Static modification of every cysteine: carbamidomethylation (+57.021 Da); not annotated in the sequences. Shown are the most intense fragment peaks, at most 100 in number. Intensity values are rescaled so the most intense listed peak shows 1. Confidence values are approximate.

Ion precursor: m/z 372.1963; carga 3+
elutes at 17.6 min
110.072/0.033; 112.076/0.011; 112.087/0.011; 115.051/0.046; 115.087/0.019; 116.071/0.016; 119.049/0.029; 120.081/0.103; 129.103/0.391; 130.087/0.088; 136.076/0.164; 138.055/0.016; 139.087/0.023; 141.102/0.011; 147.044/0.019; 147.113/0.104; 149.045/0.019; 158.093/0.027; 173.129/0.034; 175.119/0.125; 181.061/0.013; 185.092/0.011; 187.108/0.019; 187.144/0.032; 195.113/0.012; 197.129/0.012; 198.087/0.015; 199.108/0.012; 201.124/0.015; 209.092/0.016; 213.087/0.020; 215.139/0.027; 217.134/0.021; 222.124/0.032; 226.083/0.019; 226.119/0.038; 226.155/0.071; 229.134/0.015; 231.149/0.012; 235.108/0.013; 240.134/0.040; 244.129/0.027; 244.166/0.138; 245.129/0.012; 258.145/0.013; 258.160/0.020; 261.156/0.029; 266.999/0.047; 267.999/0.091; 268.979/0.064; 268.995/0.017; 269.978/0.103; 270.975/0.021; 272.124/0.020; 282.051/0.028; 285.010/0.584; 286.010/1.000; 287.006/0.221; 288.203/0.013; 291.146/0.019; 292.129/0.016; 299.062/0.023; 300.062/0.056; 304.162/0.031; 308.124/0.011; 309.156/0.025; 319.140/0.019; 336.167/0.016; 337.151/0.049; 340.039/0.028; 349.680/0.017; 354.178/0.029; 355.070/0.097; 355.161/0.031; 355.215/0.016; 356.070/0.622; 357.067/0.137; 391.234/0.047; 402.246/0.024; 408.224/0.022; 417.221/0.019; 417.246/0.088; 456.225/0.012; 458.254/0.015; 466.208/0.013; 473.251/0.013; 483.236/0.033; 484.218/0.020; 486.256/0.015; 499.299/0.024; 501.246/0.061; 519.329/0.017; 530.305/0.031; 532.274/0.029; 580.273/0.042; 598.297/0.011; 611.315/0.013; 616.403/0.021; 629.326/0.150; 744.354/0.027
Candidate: LEKDPDLER
Reliability: fairly confident
Elemental formula: C47H79N13O18 | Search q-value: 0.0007 | From protein: Envoplakin (Evpl, Q9D952) | Protein's organism: Mus musculus | Residues whose order the peaks leave open: E2-K3
Fragment annotation: 112.087 (R-17 immonium); 158.093 (y1-17); 175.119 (y1); 215.139 (a2); 304.162 (y2); 417.246 (y3); 486.256 (b4); 501.246 (y8^2); 532.274 (y4); 611.315 (y5-18); 629.326 (y5); 744.354 (y6)

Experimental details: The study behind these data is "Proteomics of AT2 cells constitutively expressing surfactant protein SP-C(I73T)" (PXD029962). The sample originates from Mus musculus. Conditions of this sample: strain: C57BL/6J; material: isolated lung alveolar type 2 cells; genotype: wild type (WT/CreERT). Digestion was done with trypsin. Run on Q Exactive HF, fragmented with HCD.